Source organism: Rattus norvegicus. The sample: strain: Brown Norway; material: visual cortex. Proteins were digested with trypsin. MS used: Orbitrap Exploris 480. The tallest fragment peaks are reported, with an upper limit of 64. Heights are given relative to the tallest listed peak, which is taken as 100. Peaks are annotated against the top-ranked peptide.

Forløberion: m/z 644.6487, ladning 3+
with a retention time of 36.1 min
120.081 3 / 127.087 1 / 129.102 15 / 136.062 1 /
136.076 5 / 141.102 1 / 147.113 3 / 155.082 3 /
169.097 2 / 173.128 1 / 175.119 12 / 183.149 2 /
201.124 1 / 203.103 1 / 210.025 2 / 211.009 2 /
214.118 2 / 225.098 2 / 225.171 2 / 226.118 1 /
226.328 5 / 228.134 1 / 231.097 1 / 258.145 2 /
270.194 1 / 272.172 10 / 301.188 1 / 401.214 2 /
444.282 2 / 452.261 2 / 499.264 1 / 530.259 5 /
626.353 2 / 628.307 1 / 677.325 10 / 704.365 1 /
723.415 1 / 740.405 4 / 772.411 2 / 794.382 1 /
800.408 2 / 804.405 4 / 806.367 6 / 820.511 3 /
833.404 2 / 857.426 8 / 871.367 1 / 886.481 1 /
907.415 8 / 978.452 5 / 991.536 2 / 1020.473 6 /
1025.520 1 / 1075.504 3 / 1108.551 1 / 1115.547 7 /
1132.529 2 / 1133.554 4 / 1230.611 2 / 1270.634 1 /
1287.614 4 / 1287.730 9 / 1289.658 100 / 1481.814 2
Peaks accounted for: 175.119 is y1, 272.172 is y2, 401.214 is y3, 530.259 is y4, 677.325 is y5, 806.367 is y6, 907.415 is y7, 978.452 is y8, 1075.504 is y9, 1132.529 is y10, 452.261 is b4, 800.408 is b7, 857.426 is b8, 1025.520 is b10, 628.307 is b12²⁺, 1108.551 is b11-H2O, 772.411 is a7, 226.118 is internal-GPA, 120.081 is immonium F, 136.076 is immonium Y
Ranking:
1) KVSHQGYGPATEFEEPR (prob. 0.99)
Precursor mass error: +3.6 ppm; Share of listed intensity explained: 29%; Backbone bonds with an ion: 11 of 16; Protein: Alpha-2-macroglobulin receptor-associated protein (Lrpap1, Q99068); Position in protein: 243-259; Taxon: Rattus norvegicus; Observed mass: 1930.924 Da
Probable second peptide in the scan: RLPENLYNDR (2+, m/z 645.33): 270.194 is b2, 723.415 is b6, 794.382 is y6, 886.481 is b7, 1020.473 is y8, 1115.547 is b9, 1133.554 is y9